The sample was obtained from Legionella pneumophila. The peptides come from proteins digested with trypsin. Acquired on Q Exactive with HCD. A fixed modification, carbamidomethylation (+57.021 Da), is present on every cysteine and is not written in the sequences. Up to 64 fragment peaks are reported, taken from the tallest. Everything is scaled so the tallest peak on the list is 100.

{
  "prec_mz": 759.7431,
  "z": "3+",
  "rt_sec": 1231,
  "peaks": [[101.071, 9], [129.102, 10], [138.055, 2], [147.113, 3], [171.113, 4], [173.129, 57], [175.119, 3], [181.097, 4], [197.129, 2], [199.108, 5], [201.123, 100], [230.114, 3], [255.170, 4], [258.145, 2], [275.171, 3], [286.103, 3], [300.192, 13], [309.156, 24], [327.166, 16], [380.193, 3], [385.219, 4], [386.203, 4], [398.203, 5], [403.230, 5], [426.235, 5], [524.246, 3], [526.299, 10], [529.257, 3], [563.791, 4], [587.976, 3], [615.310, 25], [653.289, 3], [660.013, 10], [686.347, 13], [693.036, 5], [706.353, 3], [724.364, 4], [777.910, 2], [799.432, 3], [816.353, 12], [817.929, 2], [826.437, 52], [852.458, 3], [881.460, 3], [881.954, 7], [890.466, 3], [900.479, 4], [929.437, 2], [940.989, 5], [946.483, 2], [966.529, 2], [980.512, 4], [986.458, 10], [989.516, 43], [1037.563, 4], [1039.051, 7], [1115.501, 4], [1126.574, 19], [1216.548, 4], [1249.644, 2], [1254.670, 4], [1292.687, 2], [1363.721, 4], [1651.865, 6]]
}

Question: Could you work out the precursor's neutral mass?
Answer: M = (m/z − 1.00728) × 3 = 2276.207 Da.

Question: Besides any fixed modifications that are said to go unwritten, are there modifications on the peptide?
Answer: The answer is no.

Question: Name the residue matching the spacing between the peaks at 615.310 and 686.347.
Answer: The peaks are 71.037 apart, matching alanine (A) with residue mass 71.037.

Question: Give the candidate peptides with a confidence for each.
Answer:
- TVVPTQPGGSVKPETIAPDQQK | 0.99

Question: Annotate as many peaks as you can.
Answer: 147.113 -> y1 | 275.171 -> y2 | 403.230 -> y3 | 615.310 -> y5 | 686.347 -> y6 | 799.432 -> y7 | 900.479 -> y8 | 1126.574 -> y10 | 563.791 -> y10++ | 1254.670 -> y11 | 777.910 -> y15++ | 1651.865 -> y16 | 826.437 -> y16++ | 890.466 -> y17++ | 940.989 -> y18++ | 989.516 -> y19++ | 660.013 -> y19+++ | 1039.051 -> y20++ | 693.036 -> y20+++ | 201.123 -> b2 | 300.192 -> b3 | 129.102 -> y1-H2O | 258.145 -> y2-NH3 | 385.219 -> y3-H2O | 386.203 -> y3-NH3 | 817.929 -> y16-NH3++ | 881.460 -> y17-H2O++ | 881.954 -> y17-NH3++ | 980.512 -> y19-H2O++ | 173.129 -> a2 | 171.113 -> internal PT-CO | 181.097 -> internal PT-H2O | 197.129 -> internal VP | 199.108 -> internal PT | 230.114 -> internal TQ | 309.156 -> internal PTQ-H2O | 327.166 -> internal PTQ | 398.203 -> internal PGGSV | 426.235 -> internal VPTQ | 526.299 -> internal PGGSVK | 101.071 -> immonium Q